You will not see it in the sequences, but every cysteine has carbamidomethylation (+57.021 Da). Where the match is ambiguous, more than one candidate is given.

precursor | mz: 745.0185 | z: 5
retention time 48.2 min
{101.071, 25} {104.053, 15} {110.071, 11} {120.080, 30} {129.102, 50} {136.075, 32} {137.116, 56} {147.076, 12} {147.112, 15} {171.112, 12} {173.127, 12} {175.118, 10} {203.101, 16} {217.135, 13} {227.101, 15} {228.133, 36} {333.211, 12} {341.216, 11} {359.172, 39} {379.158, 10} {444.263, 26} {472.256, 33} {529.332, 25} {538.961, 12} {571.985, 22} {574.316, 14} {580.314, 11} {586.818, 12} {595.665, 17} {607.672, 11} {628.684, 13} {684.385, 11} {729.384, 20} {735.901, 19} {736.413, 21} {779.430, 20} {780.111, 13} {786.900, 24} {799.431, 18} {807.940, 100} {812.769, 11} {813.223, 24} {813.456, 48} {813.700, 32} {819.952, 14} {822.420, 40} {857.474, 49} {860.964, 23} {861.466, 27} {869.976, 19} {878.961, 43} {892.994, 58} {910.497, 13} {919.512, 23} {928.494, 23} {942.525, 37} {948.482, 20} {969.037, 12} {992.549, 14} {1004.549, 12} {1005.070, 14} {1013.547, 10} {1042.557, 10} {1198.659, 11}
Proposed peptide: GGIMLPEKSQGKVLQATVVAVGSGSKGKGGEIQPVSVK (90%)
Mass error: -1.3 ppm; Bonds covered: 12 of 37; Source protein: 10 kDa heat shock protein, mitochondrial (HSPE1, P61604); Precursor neutral mass: 3720.056 Da; Residues the ladder does not order: G1-I3, P6-T17, S23-Q33, P34-V35, S36-V37
Annotated peaks: 101.071 immonium Q | 104.053 immonium M | 129.102 y1-H2O | 147.112 y1 | 171.112 GI internal | 227.101 PE internal | 228.133 b3 | 333.211 y3 | 341.216 VLQ internal | 359.172 b4 | 444.263 a5 | 472.256 b5 | 529.332 y5 | 538.961 y17^3 | 571.985 y18^3 | 580.314 b17^3 | 595.665 y19^3 | 628.684 y20^3 | 779.430 y16^2 | 799.431 y17-NH3^2 | 807.940 y17^2 | 857.474 y18^2 | 860.964 b17-H2O^2 | 861.466 b17-NH3^2 | 869.976 b17^2 | 892.994 y19^2 | 910.497 b18-H2O^2 | 919.512 b18^2 | 942.525 y20^2 | 969.037 b19^2

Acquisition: The sample was prepared from Homo sapiens. Sample details: material: cell lysate; method: SILAC, Q Exactive; silac pair: MCF-10A vs MCF-7. Proteins were subjected to digestion with trypsin. Fragmentation = HCD.